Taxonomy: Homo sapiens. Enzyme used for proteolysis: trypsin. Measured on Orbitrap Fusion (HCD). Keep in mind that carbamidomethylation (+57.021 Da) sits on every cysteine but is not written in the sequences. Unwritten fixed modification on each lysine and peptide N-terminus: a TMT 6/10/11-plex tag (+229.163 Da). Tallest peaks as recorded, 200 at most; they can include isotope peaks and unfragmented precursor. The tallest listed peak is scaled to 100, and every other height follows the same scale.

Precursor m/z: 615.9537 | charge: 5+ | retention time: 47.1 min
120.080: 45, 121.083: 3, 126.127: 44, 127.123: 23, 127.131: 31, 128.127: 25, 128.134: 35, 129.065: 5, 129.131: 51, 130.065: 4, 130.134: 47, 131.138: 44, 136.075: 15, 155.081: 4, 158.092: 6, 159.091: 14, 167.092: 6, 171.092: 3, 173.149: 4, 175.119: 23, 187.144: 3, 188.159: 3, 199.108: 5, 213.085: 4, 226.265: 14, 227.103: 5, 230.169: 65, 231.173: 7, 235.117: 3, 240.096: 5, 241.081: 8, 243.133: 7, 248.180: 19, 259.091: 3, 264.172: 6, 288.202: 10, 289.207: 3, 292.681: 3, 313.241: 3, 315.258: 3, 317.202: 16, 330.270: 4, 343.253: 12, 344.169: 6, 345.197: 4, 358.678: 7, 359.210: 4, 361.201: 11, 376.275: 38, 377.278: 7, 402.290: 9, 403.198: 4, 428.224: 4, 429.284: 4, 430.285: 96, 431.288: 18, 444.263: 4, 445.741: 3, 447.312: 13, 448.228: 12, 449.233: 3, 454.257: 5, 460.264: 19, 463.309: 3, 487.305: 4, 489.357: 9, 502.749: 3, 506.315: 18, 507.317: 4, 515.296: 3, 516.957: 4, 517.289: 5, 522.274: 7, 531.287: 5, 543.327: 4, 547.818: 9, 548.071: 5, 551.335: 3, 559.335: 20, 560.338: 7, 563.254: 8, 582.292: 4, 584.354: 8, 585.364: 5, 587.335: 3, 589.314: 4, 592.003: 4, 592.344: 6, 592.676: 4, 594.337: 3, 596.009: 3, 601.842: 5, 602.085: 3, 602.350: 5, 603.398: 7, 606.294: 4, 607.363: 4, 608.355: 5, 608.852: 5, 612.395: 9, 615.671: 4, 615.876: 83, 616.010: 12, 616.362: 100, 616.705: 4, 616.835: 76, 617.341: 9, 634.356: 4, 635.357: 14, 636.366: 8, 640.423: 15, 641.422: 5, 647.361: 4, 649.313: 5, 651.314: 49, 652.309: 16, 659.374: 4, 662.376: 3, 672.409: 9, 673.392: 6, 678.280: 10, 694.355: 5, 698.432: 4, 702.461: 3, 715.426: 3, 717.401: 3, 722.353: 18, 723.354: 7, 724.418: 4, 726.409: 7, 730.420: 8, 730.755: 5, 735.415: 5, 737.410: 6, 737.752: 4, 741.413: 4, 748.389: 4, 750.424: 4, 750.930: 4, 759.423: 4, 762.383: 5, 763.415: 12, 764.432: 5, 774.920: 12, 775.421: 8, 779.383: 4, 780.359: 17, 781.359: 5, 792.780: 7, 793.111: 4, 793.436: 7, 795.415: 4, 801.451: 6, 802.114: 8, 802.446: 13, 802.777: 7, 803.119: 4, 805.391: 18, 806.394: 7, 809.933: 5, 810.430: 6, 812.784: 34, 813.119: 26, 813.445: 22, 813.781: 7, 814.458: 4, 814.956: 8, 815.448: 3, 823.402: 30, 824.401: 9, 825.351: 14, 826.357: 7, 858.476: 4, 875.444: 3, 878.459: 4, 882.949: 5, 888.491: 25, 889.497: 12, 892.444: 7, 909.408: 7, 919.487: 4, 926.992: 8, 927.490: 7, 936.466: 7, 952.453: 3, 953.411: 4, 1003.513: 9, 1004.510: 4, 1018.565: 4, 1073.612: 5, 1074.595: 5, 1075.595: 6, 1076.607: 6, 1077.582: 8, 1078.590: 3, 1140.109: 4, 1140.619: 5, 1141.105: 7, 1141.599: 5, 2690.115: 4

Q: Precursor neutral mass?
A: It is 3074.732 Da, since (m/z − 1.00728) × 5 gives that value.

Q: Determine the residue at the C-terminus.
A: Arginine, R.

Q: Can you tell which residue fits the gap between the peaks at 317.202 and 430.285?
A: The spacing of 113.083 matches leucine or isoleucine (L/I), whose residue mass is 113.084.

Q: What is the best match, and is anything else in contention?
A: SLPLPEKPHKEEN(deam)SEIVVWR (prob. 0.98)

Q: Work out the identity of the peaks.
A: 175.119 y1 | 361.201 y2 | 460.264 y3 | 559.335 y4 | 672.409 y5 | 801.451 y6 | 888.491 y7 | 1003.513 y8 | 809.933 y11^2 | 878.459 y12^2 | 926.992 y13^2 | 737.410 y14^3 | 812.784 y16^3 | 317.202 b1 | 430.285 b2 | 640.423 b4 | 612.395 b7^2 | 802.114 b15^3 | 158.092 y1-NH3 | 344.169 y2-NH3 | 603.398 b7-H2O^2 | 402.290 a2 | 159.091 Imm-W | 230.169 cleaved tag | 126.127 reporter ion | 127.123 reporter ion | 127.131 reporter ion | 128.127 reporter ion | 128.134 reporter ion | 129.131 reporter ion | 130.134 reporter ion | 131.138 reporter ion | 231.173 cleaved tag+i | 431.288 b2+i | 560.338 y4+i | 641.422 b4+i | 802.446 b15^3+i | 802.777 b15^3+2i | 803.119 b15^3+3i | 810.430 y11^2+i | 813.119 y16^3+i | 889.497 y7+i | 927.490 y13^2+i | 1004.510 y8+i

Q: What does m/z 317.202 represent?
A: The ion observed at m/z 317.202 is b1. It represents the first residue (S), charge 1+.